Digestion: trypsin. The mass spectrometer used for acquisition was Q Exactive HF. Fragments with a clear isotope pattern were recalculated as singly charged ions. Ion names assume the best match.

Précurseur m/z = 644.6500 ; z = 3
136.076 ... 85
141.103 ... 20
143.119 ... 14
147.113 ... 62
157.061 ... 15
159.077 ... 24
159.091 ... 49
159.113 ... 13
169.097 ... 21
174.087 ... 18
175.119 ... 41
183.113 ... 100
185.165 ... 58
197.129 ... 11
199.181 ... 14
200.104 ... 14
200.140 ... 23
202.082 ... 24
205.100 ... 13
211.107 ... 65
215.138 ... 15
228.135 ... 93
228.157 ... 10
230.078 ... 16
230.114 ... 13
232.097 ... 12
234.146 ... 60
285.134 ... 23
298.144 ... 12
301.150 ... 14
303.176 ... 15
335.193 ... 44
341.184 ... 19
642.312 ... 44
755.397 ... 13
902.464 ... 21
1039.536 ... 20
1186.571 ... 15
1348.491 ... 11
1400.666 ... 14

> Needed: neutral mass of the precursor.
The expression (m/z − 1.00728) × 3 evaluates to 1930.928 Da.

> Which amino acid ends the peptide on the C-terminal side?
Residue: lysine (K).

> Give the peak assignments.
136.076 = imm(Y) | 147.113 = y1 | 159.077 = SA internal | 174.087 = NS-CO internal | 200.104 = AQ internal | 200.140 = a2 | 202.082 = NS internal | 211.107 = b2-NH3 | 228.135 = b2 | 230.114 = QT internal | 234.146 = y2 | 285.134 = FH internal | 298.144 = b3-NH3 | 301.150 = AQT internal | 335.193 = y3 | 642.312 = y6 | 755.397 = y7 | 902.464 = y8 | 1039.536 = y9 | 1400.666 = y12-H2O

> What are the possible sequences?
LNSAQTMFHFISGYTSK
Assignment confidence: high
Alternatives: none

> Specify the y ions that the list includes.
y1, y2, y3, y6, y7, y8 and y9.

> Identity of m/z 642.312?
The ion y6 accounts for m/z 642.312: the last 6 residues (SGYTSK), charge 1+.

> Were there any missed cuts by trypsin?
No missed sites.

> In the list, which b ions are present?
b2.